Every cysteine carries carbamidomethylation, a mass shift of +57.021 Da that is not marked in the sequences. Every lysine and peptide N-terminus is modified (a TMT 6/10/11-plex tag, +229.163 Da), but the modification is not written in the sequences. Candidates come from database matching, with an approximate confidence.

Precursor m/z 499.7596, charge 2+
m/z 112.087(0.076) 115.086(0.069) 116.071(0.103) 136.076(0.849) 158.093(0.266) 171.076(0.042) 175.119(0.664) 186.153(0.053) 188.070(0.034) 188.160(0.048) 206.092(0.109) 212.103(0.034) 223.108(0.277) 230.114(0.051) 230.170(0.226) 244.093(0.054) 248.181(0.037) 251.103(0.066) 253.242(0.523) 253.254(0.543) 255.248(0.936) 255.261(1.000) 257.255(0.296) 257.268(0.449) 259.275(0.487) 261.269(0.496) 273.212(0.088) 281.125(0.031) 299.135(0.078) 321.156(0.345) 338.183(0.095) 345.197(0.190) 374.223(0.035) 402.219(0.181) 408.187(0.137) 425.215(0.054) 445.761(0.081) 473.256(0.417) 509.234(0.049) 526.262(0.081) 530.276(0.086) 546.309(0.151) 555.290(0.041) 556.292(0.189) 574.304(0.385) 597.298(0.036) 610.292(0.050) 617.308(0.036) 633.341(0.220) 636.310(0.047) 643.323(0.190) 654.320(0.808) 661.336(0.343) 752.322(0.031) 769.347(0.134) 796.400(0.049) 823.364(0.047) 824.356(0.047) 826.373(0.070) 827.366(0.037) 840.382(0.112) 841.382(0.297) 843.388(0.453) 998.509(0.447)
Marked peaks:
ion	m/z
y1+ +R	175.119
y2+ +Y	338.183
y3+ +S	425.215
y4+ +T	526.262
y5+ +A	597.298
y6+ +G	654.320
b1+ +D	345.197
b2+ +G	402.219
b3+ +A	473.256
b4+ +T	574.304
b5+ +S	661.336
y1-NH3+	158.093
y2-NH3+	321.156
y3-NH3+	408.187
y4-NH3+	509.234
y6-H2O+	636.310
b4-H2O+	556.292
b5-H2O+	643.323
a2+	374.223
a4+	546.309
a5+	633.341
prec+	998.509
int(GAT-H2O)	212.103
int(GAT)	230.114
imm R-NH3	112.087
imm Y	136.076
tag ion	230.170
Assignment: DGATSYR (99%)
Modified residues: only the fixed ones
Molecular formula: C39[13C]4H68N11[15N]O15
Calculated monoisotopic mass: 997.5032 Da
Precursor error: +1.5 ppm
Share of listed intensity explained: 47%
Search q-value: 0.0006
Source protein: ZP domain-containing protein (MGAL_10B089244, A0A8B6GJD2)
Position in protein: 233-239
Species: Mytilus galloprovincialis
Observed mass: 997.505 Da
Order not fixed by the main ion series: none

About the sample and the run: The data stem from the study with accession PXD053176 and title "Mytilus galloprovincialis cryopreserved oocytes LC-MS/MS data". The sample derives from Mytilus galloprovincialis. Sample conditions: material: oocytes; multiplexed conditions: seawater control, DMSO 1.5 M, ethylene glycol 1.5 M, each cryoprotectant with flash freezing or monitored slow freezing; fraction: 2. Digestion of the proteins employed trypsin. These spectra were measured on LTQ Orbitrap Elite.